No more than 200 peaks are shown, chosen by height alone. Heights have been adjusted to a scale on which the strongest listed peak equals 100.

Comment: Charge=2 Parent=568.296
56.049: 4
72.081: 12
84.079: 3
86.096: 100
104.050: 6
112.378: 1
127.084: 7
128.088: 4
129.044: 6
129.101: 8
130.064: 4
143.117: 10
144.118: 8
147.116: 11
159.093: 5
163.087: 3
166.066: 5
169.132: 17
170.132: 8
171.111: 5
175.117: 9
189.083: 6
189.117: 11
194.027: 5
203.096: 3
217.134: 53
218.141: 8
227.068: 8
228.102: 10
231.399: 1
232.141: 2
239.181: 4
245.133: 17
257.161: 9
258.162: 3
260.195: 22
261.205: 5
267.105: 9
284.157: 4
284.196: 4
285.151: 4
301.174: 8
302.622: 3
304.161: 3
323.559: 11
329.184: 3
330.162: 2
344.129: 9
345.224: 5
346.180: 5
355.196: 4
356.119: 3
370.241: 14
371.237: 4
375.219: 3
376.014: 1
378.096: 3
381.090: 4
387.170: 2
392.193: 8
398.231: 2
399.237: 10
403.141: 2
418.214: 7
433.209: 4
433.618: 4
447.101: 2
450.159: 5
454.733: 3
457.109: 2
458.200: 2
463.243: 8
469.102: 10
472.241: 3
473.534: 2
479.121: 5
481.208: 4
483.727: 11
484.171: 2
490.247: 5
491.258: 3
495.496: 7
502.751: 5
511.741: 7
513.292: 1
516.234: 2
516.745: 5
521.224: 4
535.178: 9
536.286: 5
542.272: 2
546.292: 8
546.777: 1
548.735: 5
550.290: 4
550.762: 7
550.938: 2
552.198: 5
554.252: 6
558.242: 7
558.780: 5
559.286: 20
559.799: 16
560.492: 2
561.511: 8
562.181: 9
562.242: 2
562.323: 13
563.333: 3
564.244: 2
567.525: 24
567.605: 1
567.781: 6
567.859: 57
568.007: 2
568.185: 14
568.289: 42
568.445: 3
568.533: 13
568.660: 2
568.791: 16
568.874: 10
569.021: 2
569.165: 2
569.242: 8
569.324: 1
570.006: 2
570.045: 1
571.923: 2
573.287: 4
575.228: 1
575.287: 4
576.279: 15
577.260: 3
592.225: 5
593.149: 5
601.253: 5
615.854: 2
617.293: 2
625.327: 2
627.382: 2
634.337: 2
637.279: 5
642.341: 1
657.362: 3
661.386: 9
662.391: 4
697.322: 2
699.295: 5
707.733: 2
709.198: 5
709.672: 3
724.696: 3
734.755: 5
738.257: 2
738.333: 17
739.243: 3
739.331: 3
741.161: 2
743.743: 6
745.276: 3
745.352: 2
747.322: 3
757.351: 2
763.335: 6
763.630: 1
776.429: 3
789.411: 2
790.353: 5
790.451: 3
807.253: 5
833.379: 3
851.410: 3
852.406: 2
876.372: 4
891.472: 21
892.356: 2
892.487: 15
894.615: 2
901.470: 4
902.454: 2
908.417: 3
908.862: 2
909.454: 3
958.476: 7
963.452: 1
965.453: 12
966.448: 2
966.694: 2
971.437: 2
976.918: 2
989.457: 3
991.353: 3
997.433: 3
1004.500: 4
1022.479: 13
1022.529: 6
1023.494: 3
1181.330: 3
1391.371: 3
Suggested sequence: LGGGLTM[Oxidation]DDIK (very likely)
Mods: oxidation on M7 | Elemental formula: C47H82N12O18S | Matched intensity: 25% | Bonds covered: 10 of 10 | Protein's organism: Haloferax mediterranei | Precursor neutral mass: 1134.577 Da | Order taken from the database: none
Fragment assignments: [(86.096, "L/I immonium"), (260.195, "y2"), (559.286, "p-H2O++"), (738.333, "y6"), (370.241, "a5"), (1022.479, "y10"), (965.453, "y9"), (147.116, "y1"), (143.117, "a2"), (257.161, "a4"), (129.101, "y1-H2O"), (958.476, "y10-CH4SO"), (511.741, "y10++"), (104.050, "M immonium"), (536.286, "p-CH4SO++"), (490.247, "y4"), (637.279, "y5"), (171.111, "b2"), (285.151, "b4"), (573.287, "y5-CH4SO"), (876.372, "b9"), (378.096, "int M[Oxidation]DD"), (908.417, "y8"), (989.457, "b10"), (84.079, "K-NH3 immonium"), (258.162, "a4 isotope"), (851.410, "y7"), (472.241, "y4-H2O"), (375.219, "y3"), (739.331, "y6 isotope"), (398.231, "b5"), (966.448, "y9 isotope"), (971.437, "b10-H2O")]

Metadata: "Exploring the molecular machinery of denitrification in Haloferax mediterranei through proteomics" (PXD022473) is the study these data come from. The biological material was derived from Haloferax mediterranei ATCC 33500. Sample details: strain: R-4 (ATCC 33500); material: membrane fraction (detergent micelles); genotype: wild type; treatment: anaerobic with 50 mM nitrate (denitrifying); time: 6 days anaerobic incubation; medium: 20% salt water with 0.5% yeast extract; extract: Triton X-100 solubilised membrane proteins; method: reversed-phase peptide LC, positive ESI QTOF, Auto MS/MS. Digestion was done with trypsin. Fragmentation | CID.